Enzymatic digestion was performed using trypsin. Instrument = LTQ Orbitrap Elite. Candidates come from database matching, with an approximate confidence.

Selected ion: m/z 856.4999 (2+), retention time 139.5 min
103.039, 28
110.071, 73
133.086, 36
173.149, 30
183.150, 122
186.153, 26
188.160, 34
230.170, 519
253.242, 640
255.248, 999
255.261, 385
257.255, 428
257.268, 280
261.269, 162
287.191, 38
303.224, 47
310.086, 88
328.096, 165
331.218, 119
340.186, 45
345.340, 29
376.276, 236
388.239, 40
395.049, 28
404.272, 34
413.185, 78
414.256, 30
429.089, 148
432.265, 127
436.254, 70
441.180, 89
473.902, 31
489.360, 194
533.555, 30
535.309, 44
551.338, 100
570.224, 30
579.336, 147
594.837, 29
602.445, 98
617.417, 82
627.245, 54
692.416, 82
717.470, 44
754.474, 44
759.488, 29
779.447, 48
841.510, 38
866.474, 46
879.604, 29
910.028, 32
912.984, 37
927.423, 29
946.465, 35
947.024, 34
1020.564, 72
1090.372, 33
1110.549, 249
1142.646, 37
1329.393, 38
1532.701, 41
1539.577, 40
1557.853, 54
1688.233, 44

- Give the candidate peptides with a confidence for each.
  {"[TMT6plex]-TTFLSSEDLLK[TMT6plex]": "almost certain"}

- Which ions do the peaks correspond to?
  230.170 [whole tag], 303.224 [a1], 331.218 [b1], 376.276 [y1], 404.272 [a2], 414.256 [b2-H2O], 432.265 [b2], 489.360 [y2], 551.338 [a3], 579.336 [b3], 602.445 [y3], 692.416 [b4], 717.470 [y4], 779.447 [b5], 866.474 [b6], 1020.564 [y7], 1110.549 [b8]

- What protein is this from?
  Zgc:85932 (A0A3Q2EF94), residues 428 to 438.

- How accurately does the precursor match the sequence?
  m/z calculated: 856.4978. Resulting error: +2.5 ppm.